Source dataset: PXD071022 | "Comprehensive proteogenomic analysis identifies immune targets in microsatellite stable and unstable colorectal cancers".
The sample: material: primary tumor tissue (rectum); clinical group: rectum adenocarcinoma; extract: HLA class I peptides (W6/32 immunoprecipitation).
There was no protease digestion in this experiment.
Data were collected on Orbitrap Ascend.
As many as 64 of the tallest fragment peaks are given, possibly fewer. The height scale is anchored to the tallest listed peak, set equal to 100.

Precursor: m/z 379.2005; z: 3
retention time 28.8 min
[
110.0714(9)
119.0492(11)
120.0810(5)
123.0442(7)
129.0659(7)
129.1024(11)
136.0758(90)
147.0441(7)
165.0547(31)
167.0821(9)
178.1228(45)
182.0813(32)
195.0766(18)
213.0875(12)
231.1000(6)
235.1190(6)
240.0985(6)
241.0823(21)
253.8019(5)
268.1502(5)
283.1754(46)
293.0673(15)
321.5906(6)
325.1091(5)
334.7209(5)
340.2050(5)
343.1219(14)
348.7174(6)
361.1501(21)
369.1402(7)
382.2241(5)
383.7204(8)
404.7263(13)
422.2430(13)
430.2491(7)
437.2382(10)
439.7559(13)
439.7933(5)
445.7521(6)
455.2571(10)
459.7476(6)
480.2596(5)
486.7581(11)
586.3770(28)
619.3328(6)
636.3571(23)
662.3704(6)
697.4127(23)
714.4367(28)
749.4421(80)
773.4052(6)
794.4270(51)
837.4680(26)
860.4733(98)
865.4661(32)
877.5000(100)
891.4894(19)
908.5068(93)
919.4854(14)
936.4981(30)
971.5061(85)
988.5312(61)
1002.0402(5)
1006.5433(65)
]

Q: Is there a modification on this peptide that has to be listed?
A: No.

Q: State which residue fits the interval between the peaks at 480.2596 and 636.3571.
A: Difference 156.0975, in line with arginine (R) (residue mass 156.1011).

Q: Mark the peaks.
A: 182.0813 is y1 +Y | 480.2596 is y4 +RAA | 636.3571 is y5 +R | 749.4421 is y6 +L | 877.5000 is y7 +Q | 1006.5433 is y8 +E | 619.3328 is y5-NH3 | 860.4733 is y7-NH3 | 988.5312 is y8-H2O | 241.0823 is b2-H2O | 369.1402 is b3-H2O | 794.4270 is b6-H2O | 865.4661 is b7-H2O | 936.4981 is b8-H2O | 231.1000 is a2 | 136.0758 is imm. Y

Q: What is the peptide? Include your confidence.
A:
1. EEQLRRAAY (almost certain, 99%)

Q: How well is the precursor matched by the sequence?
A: Theoretical m/z = 379.2000, thus error = +1.3 ppm.

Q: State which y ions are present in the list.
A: y1, y4, y5, y6, y7 and y8.